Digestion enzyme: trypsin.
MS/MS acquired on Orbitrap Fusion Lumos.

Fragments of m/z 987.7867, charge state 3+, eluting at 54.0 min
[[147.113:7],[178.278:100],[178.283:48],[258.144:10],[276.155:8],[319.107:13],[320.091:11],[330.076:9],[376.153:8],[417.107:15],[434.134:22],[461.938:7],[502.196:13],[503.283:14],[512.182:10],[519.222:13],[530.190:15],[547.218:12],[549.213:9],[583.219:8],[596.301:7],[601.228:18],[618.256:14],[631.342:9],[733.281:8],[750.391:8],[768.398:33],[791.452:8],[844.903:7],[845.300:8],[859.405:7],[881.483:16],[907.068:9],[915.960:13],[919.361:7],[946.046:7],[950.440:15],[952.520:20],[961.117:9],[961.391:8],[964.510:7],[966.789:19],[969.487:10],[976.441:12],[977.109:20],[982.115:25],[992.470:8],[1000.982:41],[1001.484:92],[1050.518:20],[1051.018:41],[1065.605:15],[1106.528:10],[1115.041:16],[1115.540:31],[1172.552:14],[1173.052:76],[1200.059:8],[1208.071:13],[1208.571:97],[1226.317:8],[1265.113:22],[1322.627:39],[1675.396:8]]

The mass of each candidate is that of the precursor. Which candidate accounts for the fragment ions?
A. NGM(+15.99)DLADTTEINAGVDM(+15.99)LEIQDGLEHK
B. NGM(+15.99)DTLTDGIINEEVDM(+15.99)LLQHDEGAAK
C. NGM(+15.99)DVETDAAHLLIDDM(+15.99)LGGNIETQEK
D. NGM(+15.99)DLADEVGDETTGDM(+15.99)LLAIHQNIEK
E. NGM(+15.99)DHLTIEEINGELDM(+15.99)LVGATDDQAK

(D)

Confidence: 99%
Assignments: y18^2 M+1 = 1001.484, y18^2 = 1000.982, y19^2 M+1 = 1051.018, y6 = 768.398, y20^2 M+1 = 1115.540, precursor-NH3^3 = 982.115, b4 = 434.134, y19^2 = 1050.518, y8 = 952.520, b6-NH3 = 601.228, y7 = 881.483, y20^2 = 1115.041, y9 = 1065.605, b4-NH3 = 417.107, b5-NH3 = 530.190, y4 = 503.283, y21^2 = 1172.552, b6 = 618.256, y22^2 = 1208.071, b3 = 319.107, a5 = 519.222, b5 = 547.218, internal GM(+15.99)D = 320.091, y2-H2O = 258.144, y20-NH3^2 = 1106.528, y5 = 631.342, b7 = 733.281, y6-H2O = 750.391, b8-NH3 = 845.300, y2 = 276.155, y18-NH3^2 = 992.470, internal M(+15.99)DL = 376.153, b9 = 961.391, y1 = 147.113